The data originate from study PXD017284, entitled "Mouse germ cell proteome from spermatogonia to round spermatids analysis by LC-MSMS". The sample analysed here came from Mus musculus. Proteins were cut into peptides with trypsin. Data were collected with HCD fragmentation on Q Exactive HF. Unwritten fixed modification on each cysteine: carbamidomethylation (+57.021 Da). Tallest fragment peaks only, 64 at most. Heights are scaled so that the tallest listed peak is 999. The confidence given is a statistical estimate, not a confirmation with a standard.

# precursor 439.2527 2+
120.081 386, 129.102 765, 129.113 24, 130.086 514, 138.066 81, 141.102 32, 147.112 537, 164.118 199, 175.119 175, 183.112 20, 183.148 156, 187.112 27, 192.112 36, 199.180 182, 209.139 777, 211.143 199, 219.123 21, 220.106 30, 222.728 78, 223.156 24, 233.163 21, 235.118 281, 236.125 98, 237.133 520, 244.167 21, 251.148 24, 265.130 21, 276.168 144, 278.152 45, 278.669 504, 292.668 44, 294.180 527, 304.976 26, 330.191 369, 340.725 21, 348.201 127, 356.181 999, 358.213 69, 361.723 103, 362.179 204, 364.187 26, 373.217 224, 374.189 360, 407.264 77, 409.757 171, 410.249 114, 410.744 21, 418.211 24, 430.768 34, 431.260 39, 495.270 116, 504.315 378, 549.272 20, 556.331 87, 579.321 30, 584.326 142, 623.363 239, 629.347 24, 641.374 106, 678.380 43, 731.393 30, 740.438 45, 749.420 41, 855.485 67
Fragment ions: {"b3-H2O": 356.181, "a2": 209.139, "y1-H2O": 129.102, "y1": 147.112, "y2": 294.180, "b2": 237.133, "y1-NH3": 130.086, "immonium F": 120.081, "y4": 504.315, "b3": 374.189, "int HP": 235.118, "int PL": 211.143, "int PL-CO": 183.148, "y2-H2O": 276.168, "b5": 584.326, "int HPL": 348.201, "int HPLF": 495.270, "y5": 641.374, "b4²⁺": 236.125, "a5": 556.331, "y3": 407.264, "int PLF": 358.213, "y6": 740.438, "b5²⁺": 292.668, "b6": 731.393, "b2-H2O": 219.123}
Assignment: HVHPLFK
Chance of being right: 99%
Alternatives: none
Modified residues: none
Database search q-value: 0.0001
Protein match: General transcription and DNA repair factor IIH helicase/translocase subunit XPB (Ercc3, P49135)
Protein positions: 773-779
Neutral mass: 876.491 Da